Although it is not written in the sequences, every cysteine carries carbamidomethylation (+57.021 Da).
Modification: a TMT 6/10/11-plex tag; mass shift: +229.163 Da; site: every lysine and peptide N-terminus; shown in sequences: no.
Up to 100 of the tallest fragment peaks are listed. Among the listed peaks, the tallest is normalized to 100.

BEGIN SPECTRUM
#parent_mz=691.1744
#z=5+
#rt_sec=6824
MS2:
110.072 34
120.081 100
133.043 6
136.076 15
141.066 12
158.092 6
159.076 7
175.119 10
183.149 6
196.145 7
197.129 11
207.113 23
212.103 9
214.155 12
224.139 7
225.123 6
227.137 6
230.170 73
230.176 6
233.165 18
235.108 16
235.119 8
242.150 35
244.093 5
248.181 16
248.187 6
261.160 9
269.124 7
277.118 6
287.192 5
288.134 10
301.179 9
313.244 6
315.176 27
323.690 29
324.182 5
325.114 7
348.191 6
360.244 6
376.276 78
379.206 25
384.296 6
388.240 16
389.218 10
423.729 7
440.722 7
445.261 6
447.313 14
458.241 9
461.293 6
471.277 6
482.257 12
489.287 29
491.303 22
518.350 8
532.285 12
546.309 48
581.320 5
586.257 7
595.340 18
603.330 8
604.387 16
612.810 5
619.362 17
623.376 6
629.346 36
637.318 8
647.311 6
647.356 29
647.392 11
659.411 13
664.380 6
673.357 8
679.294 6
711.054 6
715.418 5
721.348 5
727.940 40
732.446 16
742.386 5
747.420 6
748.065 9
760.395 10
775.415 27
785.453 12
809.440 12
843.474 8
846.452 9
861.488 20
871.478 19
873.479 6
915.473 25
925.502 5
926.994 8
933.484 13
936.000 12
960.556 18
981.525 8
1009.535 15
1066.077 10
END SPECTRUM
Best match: GTTGTQASFLQLFEGDDHKVEQLDK (prob. 99%)
Modifications: only the fixed ones
Chemical formula: C144[13C]12H246N35[15N]3O49
Calculated monoisotopic mass: 3450.8239 Da
Mass error: +3.4 ppm
Share of listed intensity explained: 67%
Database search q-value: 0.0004
Species: Homo sapiens
Measured neutral mass: 3450.836 Da
Order not shown by the fragments: F9-Q11, G15-D16
Assigned peaks: y1 = 376.276; y2 = 491.303; y3 = 604.387; y4 = 732.446; y5 = 861.488; y6 = 960.556; y7^2+ = 659.411; y8^2+ = 727.940; y9^2+ = 785.453; y11^2+ = 871.478; y11^3+ = 581.320; y12^2+ = 936.000; y13^2+ = 1009.535; y13^3+ = 673.357; y14^2+ = 1066.077; y14^3+ = 711.054; b1 = 287.192; b2 = 388.240; b3 = 489.287; b4 = 546.309; b5 = 647.356; b6 = 775.415; b7 = 846.452; b8 = 933.484; y4-NH3 = 715.418; y5-H2O = 843.474; y12-H2O^2+ = 926.994; b3-H2O = 471.277; b5-H2O = 629.346; b8-H2O = 915.473; a2 = 360.244; a3 = 461.293; a5 = 619.362; a6 = 747.420; int(TG-H2O) = 141.066; int(TG) = 159.076; int(SF-CO) = 207.113; int(LQ-CO) = 214.155; int(FL-CO) = 233.165; int(SF) = 235.108; int(LQ) = 242.150; int(FL) = 261.160; int(FE) = 277.118; int(SFL) = 348.191; int(FLQ) = 389.218; immonium H = 110.072; immonium F = 120.081; cleaved tag = 230.170

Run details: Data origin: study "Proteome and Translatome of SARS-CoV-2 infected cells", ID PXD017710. The material is from Homo sapiens. Proteins were digested with trypsin. Fragmentation by HCD; spectra measured on Q Exactive HF.